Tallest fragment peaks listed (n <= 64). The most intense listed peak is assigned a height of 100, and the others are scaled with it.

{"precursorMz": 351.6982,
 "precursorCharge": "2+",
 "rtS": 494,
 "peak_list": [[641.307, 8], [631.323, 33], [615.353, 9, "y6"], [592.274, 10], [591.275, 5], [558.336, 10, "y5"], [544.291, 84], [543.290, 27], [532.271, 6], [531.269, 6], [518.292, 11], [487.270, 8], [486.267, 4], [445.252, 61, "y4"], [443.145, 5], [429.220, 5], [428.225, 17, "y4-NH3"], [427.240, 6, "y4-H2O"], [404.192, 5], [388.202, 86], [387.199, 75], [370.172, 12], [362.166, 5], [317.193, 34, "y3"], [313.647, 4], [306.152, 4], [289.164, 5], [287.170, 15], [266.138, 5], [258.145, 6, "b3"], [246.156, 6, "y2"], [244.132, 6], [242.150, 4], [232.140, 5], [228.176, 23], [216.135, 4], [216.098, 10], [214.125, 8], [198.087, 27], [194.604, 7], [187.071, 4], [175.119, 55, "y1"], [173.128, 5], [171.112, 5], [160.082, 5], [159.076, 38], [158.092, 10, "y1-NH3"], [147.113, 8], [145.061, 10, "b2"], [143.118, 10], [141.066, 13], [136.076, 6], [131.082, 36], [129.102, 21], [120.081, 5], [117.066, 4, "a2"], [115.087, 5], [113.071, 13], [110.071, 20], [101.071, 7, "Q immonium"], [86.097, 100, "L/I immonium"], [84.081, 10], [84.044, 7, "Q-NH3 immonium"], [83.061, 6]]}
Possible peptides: {"SGLQAAR": "secure, 99%"}
Calculated monoisotopic mass: 701.3820 Da; Precursor error: -0.3 ppm; Cleavages seen: 6 of 6; Protein: Amine oxidase (LOC100147151, F7CWC8); Location: 500-506; Species: Equus caballus; Observed mass: 701.382 Da
Another precursor seems to contribute: ASGVPDR (2+, m/z 351.18): 159.076: b2, 216.098: b3, 387.199: y3, 486.267: y4, 543.290: y5

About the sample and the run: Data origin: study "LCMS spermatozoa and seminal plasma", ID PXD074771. Derived from Equus caballus. Sample details: material: spermatozoa (semen pellet). The proteins were cleaved with trypsin. Precursors were fragmented using HCD; instrument: Q Exactive HF.